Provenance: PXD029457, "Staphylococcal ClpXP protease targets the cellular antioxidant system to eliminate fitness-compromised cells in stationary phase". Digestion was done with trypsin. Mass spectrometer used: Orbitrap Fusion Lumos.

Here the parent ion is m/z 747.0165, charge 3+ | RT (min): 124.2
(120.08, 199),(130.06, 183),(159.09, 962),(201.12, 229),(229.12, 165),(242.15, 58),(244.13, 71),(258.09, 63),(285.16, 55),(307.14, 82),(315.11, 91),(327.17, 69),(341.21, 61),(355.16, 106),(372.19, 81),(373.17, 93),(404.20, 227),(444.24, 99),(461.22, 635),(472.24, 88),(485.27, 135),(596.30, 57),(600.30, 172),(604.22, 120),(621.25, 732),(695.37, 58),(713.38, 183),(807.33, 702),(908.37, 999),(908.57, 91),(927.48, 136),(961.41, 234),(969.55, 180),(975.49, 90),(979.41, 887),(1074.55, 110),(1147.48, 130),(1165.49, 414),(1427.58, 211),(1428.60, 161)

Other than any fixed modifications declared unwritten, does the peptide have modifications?
Yes, as follows: carbamidomethylation on C15 and carbamidomethylation on C18.

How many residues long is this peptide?
It contains 19 residues.

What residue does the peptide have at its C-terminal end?
K = lysine.

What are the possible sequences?
VESGVQLVDFWATWC(cam)GPC(cam)K
Probability: 99%

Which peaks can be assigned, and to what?
120.08,imm. F
159.09,imm. W
201.12,a2
229.12,b2
242.15,QL internal
244.13,SGV internal
258.09,PC(cam) internal
285.16,GVQ internal
307.14,y2
315.11,C(cam)GP internal
355.16,b4-18
372.19,SGVQ internal
373.17,b4
404.20,y3
444.24,a5
461.22,y4
472.24,b5
600.30,b6
604.22,y5-17
621.25,y5
695.37,b7-18
713.38,b7
807.33,y6
908.37,y7
927.48,b9
979.41,y8
1074.55,b10
1147.48,y9-18
1165.49,y9
1427.58,y11

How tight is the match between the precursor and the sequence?
A theoretical m/z of 747.0152 puts the error at +1.7 ppm.

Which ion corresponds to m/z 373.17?
The annotation at m/z 373.17 is b4, which stands for the first 4 residues (VESG), charge 1+.